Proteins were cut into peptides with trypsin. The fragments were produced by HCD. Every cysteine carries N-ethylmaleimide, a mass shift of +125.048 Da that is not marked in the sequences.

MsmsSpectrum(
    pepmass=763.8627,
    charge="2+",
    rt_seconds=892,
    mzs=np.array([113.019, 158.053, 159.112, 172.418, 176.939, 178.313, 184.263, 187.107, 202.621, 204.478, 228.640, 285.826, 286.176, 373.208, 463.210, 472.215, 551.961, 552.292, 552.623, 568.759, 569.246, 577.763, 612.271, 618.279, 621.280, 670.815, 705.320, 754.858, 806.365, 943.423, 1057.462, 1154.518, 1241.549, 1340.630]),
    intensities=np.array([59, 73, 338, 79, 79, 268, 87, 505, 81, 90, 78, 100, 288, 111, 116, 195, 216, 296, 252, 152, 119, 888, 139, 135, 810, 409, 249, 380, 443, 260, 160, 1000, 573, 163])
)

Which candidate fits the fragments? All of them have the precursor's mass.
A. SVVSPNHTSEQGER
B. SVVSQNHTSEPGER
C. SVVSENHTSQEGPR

SVVSPNHTSEQGER (A). Matched b and y fragment ions: 15 for A, 9 for B and 9 for C.

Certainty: secure
Interpreted peaks: [(159.112, "a2"), (187.107, "b2"), (286.176, "b3"), (373.208, "b4"), (463.210, "y8-18^2+"), (472.215, "y8^2+"), (568.759, "y10-18^2+"), (569.246, "y10-17^2+"), (577.763, "y10^2+"), (612.271, "y11-18^2+"), (618.279, "y5"), (621.280, "y11^2+"), (670.815, "y12^2+"), (705.320, "y6"), (754.858, "prec-18^2+"), (806.365, "y7"), (943.423, "y8"), (1057.462, "y9"), (1154.518, "y10"), (1241.549, "y11"), (1340.630, "y12")]